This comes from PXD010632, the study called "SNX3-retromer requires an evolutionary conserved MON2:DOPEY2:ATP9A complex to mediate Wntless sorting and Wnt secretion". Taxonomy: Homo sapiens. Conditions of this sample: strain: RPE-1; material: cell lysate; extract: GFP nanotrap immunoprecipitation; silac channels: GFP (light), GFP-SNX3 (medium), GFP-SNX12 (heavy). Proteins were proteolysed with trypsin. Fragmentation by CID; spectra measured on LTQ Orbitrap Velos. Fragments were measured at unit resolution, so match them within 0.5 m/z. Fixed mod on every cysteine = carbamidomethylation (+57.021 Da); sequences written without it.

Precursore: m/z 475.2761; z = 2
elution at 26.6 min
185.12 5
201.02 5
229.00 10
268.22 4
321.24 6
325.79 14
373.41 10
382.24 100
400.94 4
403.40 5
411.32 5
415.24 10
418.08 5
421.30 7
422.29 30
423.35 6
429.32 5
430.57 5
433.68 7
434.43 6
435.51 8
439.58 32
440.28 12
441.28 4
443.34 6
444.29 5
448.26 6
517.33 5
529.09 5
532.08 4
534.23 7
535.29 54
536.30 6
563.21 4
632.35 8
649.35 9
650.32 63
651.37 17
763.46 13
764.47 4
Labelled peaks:
| m/z | ion |
|---|---|
| 185.12 | y1 |
| 268.22 | y4++ |
| 321.24 | y2 |
| 325.79 | y5++ |
| 373.41 | y6-H2O++ |
| 382.24 | y6++ |
| 415.24 | b4 |
| 422.29 | y3 |
| 423.35 | y3 isotope |
| 439.58 | y7++ |
| 517.33 | y4-H2O |
| 535.29 | y4 |
| 536.30 | y4 isotope |
| 632.35 | y5-H2O |
| 650.32 | y5 |
| 651.37 | y5 isotope |
| 763.46 | y6 |
| 764.47 | y6 isotope |
Putative IDs:
1) ADIDLTK[+8.0142]R[+10.0083]	99%
Elemental formula: C27[13C]12H70N6[15N]6O14
Theoretical neutral mass: 948.5359 Da
Order taken from the database: none